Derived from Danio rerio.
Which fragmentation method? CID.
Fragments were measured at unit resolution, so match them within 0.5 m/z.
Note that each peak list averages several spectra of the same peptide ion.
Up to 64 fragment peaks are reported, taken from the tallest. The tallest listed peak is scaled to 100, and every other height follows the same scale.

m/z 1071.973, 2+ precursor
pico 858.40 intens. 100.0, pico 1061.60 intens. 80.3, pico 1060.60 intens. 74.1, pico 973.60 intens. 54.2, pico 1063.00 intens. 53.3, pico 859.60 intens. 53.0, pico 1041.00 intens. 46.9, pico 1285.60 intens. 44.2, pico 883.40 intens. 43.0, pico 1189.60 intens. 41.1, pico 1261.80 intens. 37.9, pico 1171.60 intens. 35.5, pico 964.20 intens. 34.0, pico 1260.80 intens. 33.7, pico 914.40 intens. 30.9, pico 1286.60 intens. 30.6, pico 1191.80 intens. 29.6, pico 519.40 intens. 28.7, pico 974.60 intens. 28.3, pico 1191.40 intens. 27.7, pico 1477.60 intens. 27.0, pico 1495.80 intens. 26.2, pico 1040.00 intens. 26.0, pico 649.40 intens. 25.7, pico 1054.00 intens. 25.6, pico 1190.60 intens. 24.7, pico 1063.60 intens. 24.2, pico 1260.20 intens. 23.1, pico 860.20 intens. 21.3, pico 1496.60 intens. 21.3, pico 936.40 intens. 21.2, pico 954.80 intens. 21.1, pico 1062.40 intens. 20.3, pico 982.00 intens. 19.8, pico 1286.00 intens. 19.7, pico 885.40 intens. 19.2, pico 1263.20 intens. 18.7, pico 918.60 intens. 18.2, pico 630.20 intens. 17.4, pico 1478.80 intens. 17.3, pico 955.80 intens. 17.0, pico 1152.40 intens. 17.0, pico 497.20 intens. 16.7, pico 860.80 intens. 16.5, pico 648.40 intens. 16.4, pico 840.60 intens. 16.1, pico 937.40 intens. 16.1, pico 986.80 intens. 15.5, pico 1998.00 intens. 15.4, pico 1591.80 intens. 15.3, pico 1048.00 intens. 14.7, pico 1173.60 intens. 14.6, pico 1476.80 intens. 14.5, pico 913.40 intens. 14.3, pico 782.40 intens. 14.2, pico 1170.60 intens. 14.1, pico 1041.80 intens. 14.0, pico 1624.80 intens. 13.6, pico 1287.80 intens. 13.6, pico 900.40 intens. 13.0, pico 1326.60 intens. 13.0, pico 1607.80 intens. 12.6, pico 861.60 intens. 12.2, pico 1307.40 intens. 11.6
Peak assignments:
519.40 → y5
648.40 → y6
649.40 → b6-H2O
782.40 → b7
840.60 → y8-H2O
858.40 → y8
859.60 → y8 13C
883.40 → b8
913.40 → y17++
936.40 → b9-H2O
937.40 → b9-H2O 13C
973.60 → y9
974.60 → y9 13C
1060.60 → y10
1063.00 → p-H2O++
1170.60 → b11
1189.60 → y11
1190.60 → y11 13C
1260.80 → y12
1285.60 → b12
1476.80 → y14
1477.60 → b14-H2O
1495.80 → b14
1591.80 → y15
1624.80 → b15
Best match: AVFSM[Oxidation]DDTAESDPIETEAAK [confident]
Calculated mass: 2141.9311 Da